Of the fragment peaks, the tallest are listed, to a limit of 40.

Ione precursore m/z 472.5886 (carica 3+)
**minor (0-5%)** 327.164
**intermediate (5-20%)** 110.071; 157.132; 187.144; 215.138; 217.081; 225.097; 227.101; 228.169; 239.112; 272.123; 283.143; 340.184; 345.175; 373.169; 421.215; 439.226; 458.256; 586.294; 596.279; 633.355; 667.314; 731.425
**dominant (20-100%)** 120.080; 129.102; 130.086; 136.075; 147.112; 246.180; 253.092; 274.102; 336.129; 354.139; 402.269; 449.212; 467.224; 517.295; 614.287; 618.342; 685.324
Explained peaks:
147.112  y1 +K
246.180  y2 +V
402.269  y4 +GV
517.295  y5 +D
618.342  y6 +T
731.425  y7 +L
253.092  b2 +DH
354.139  b3 +T
467.224  b4 +L
614.287  b5 +F
685.324  b6 +A
129.102  y1-H2O
130.086  y1-NH3
228.169  y2-H2O
336.129  b3-H2O
449.212  b4-H2O
596.279  b5-H2O
667.314  b6-H2O
225.097  a2
439.226  a4
586.294  a5
187.144  internal-TL-CO
215.138  internal-TL
217.081  internal-TD
239.112  internal-HT
272.123  internal-DGV
274.102  internal-TDG
373.169  internal-TDGV
110.071  immonium H
120.080  immonium F
Rank 1: DHTLFALTDGVVK
Confidence in the match: 0.99
Chemical formula: C64H102N16O20
Calculated mass: 1414.7456 Da
Error: -1.2 ppm
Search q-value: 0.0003

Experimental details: Protease for the digest: trypsin. For these measurements the instrument was Q Exactive. Charge deconvolution was applied to those fragments whose charge was readable.